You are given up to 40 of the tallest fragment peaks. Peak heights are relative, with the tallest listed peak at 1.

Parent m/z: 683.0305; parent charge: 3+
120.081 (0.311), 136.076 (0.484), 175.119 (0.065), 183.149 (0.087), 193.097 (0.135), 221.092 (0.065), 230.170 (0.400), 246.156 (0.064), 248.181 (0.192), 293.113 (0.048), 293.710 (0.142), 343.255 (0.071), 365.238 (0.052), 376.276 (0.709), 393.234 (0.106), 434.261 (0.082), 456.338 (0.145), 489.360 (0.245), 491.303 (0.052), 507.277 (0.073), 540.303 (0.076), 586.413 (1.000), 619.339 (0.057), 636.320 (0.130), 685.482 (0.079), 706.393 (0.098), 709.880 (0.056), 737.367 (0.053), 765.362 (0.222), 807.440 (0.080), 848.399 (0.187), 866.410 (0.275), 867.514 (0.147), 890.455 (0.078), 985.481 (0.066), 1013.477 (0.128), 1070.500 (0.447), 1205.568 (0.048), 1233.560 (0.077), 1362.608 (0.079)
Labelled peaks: 586.413 y3, 376.276 y1, 136.076 Y immonium, 1070.500 b7, 230.170 tag ion, 120.081 F immonium, 866.410 b5, 489.360 y2, 765.362 b4, 848.399 b5-H2O, 293.710 y3(2+), 193.097 internal-GY-CO, 636.320 b3, 1013.477 b6, 393.234 b1, 706.393 y10(2+), 1362.608 b9, 685.482 y4, 1233.560 b8, 507.277 b2, 985.481 a6, 221.092 internal-GY, 737.367 a4, 365.238 a1, 293.113 internal-YE, 1205.568 a8
Assignment: (tmt)-YNEETFGYEVPIK(tmt) (prob. 99%)
Monoisotopic mass: 2046.0716 Da
Error: -0.9 ppm
Intensity explained: 82%
Cleavages seen: 12 of 12
Species: Homo sapiens
Observed mass: 2046.070 Da

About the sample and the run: Species sampled: Homo sapiens. The sample: material: lung tissue; clinical group: never-smoker lung adenocarcinoma without EGFR or ALK alteration; extract: tryptic peptides, high-pH reversed-phase fraction, global proteome; fraction: 8. Digestion protease: trypsin. Instrument: Q Exactive, HCD.